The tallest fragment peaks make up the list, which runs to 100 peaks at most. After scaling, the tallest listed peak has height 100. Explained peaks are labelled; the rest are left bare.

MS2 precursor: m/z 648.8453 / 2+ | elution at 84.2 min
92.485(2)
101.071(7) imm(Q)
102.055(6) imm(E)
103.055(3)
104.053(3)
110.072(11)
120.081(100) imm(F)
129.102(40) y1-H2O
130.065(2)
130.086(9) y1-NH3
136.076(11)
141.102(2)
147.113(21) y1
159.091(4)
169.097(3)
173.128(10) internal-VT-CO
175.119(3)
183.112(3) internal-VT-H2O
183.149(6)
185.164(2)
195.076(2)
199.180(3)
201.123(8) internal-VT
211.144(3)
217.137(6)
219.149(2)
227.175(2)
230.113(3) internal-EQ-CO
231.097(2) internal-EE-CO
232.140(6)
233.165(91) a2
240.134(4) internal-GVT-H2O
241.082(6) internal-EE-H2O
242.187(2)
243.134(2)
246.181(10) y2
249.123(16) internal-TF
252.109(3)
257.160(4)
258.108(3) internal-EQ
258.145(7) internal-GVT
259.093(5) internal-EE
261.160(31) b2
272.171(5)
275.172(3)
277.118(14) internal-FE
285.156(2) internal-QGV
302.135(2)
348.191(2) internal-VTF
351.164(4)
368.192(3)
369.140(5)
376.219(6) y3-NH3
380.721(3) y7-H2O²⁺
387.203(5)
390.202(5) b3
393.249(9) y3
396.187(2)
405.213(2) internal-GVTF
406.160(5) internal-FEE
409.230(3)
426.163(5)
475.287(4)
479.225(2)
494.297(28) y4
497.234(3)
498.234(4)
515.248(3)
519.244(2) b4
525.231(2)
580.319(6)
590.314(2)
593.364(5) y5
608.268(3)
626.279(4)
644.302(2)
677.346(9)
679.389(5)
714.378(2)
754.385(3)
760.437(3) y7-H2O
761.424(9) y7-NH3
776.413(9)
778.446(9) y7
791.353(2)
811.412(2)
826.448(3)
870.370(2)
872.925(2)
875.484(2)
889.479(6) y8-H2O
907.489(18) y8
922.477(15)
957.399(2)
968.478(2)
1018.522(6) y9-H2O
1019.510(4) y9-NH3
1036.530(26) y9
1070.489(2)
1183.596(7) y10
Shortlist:
#1 LFEEQGVTFVK: almost certain, 99%
Mods: none
Molecular formula: C61H93N13O18
Monoisotopic mass: 1295.6762 Da
Intensity explained: 72%
Bonds covered: 9 of 10
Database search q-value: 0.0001
Protein match: Lactoylglutathione lyase (LOC127352050, A0A8C4H2L1)
Position in protein: 188-198
Protein's organism: Dicentrarchus labrax

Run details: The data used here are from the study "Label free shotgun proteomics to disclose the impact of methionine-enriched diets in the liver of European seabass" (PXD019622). Origin (species): Dicentrarchus labrax. Recorded for this sample: material: liver; time: 85 days of feeding. Enzyme: trypsin. For these measurements the instrument was Q Exactive.